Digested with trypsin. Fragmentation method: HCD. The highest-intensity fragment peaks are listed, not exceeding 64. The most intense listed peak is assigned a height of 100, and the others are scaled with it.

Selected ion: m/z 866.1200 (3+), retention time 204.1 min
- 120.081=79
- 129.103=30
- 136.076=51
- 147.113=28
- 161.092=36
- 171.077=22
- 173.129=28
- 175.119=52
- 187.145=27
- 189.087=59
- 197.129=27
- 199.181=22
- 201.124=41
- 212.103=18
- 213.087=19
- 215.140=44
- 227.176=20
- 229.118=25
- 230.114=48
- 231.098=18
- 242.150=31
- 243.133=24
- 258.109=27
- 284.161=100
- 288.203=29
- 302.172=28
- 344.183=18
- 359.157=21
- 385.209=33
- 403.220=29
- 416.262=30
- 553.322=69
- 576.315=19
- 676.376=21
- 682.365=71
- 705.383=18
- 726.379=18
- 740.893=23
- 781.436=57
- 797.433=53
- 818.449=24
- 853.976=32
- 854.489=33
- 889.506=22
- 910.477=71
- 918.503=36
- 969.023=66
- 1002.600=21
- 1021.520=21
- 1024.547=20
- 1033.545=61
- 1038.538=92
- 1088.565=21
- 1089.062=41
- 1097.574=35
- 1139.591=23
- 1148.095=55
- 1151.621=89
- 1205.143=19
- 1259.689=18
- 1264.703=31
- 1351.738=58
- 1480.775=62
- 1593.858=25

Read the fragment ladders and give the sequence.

A neutral mass of 2595.338 Da follows from the precursor at m/z 866.1200 with charge 3+.

Here is the y series, read from the C-terminus and starting from water plus a proton (19.018):
y1 175.119: +156.101 = R
y2 288.203: +113.084 = L/I
y3 416.262: +128.059 = Q
y4 553.322: +137.060 = H
y5 682.365: +129.043 = E
y6 781.436: +99.071 = V
y7 910.477: +129.041 = E
y8 1038.538: +128.061 = Q
y9 1151.621: +113.083 = L/I
y10 1264.703: +113.082 = L/I
y11 1351.738: +87.035 = S
y12 1480.775: +129.037 = E
y13 1593.858: +113.083 = L/I
Subtracting the last y ion from MH+: 1002.49 = a stretch that the mass alone does not identify

b series, reading in from the N-terminus, initial value a proton (1.007):
b2 189.087: +188.080 = a gap that fits G + M, or S + T (order open)
b3 302.172: +113.085 = L/I
b4 403.220: +101.048 = T

From b 403.220, y 1593.858 and the neutral mass: 600.27 = a stretch that the mass alone does not identify

What the steps support is [188.080]LT[600.27]LESLLQEVEHQLR; they leave the rest open. I and L are not distinguished.

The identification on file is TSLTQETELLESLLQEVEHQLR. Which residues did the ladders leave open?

- TS: calculated 188.080, observed 188.080
- QETEL: calculated 600.276, observed 600.27
Its calculated mass is 2595.339 Da, and the precursor gives 2595.338.

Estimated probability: 99%
Assigned peaks: 161.092 [a2], 171.077 [b2-H2O], 173.129 [int. SL-CO], 175.119 [y1], 187.145 [int. LT-CO], 189.087 [b2], 197.129 [int. LT-H2O], 199.181 [int. LL-CO], 201.124 [int. SL], 212.103 [int. TQ-H2O], 213.087 [int. ET-H2O], 215.140 [int. LT], 227.176 [int. LL], 229.118 [int. EV], 230.114 [int. TQ], 231.098 [int. ET], 242.150 [int. LQ], 243.133 [int. EL], 258.109 [int. QE], 284.161 [b3-H2O], 288.203 [y2], 302.172 [b3], 344.183 [int. TEL], 359.157 [int. TQE], 385.209 [b4-H2O], 403.220 [b4], 416.262 [y3], 553.322 [y4], 576.315 [y9²⁺], 676.376 [y11²⁺], 682.365 [y5], 740.893 [y12²⁺], 781.436 [y6], 797.433 [y13²⁺], 853.976 [y14²⁺], 910.477 [y7], 918.503 [y15²⁺], 969.023 [y16²⁺], 1024.547 [y17-H2O²⁺], 1033.545 [y17²⁺], 1038.538 [y8], 1088.565 [y18-H2O²⁺], 1089.062 [y18-NH3²⁺], 1097.574 [y18²⁺], 1139.591 [y19-NH3²⁺], 1148.095 [y19²⁺], 1151.621 [y9], 1264.703 [y10], 1351.738 [y11], 1480.775 [y12], 1593.858 [y13]